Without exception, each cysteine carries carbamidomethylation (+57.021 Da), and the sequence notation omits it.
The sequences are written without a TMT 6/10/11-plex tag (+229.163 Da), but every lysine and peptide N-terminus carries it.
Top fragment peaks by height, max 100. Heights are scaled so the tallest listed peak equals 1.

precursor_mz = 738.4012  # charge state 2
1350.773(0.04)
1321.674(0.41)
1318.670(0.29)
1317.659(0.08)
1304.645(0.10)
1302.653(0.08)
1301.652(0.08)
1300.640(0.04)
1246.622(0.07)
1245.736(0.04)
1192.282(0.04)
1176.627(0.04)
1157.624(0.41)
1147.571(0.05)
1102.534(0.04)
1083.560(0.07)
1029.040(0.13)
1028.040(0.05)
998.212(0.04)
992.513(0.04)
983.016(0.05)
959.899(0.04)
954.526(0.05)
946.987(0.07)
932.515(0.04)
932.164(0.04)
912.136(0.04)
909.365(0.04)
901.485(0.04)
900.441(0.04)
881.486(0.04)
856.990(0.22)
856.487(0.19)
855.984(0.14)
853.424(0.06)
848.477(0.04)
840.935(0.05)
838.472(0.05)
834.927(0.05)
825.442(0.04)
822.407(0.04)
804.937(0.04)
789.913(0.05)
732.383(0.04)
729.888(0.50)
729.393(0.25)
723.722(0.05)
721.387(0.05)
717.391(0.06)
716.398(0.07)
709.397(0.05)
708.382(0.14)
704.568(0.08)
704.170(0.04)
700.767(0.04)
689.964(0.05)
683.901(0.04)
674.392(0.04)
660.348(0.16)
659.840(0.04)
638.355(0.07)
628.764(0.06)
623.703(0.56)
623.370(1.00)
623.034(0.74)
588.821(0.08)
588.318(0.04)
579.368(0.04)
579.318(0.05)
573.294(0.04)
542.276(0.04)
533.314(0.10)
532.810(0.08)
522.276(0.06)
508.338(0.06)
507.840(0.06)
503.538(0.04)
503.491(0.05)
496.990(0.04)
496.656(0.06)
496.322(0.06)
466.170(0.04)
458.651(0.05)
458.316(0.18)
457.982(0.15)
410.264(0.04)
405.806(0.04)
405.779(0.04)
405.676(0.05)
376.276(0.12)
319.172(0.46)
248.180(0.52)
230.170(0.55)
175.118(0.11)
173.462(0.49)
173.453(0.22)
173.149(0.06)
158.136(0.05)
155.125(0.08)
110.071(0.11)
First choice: YEYKDGSR
Probability correct: 75%
Competing matches: something else [25%]
Observed mass: 1474.788 Da
Peak assignments: 175.12 is y1 | 230.17 is whole tag | 319.17 is y3 | 522.28 is b2 | 542.28 is y7++ | 579.32 is b5++ | 729.39 is parent-H2O++ | 729.89 is parent-NH3++ | 954.53 is y6 | 1083.56 is y7 | 1157.62 is b5 | 1301.65 is b7 | 1302.65 is b7 iso1

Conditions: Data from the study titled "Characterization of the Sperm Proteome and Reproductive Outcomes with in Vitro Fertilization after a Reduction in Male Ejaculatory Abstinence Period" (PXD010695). The origin of the sample is Homo sapiens. Recorded for this sample: material: sperm from semen; clinical group: normal. Proteins were subjected to digestion with trypsin. Instrument and fragmentation method: Orbitrap Fusion, HCD.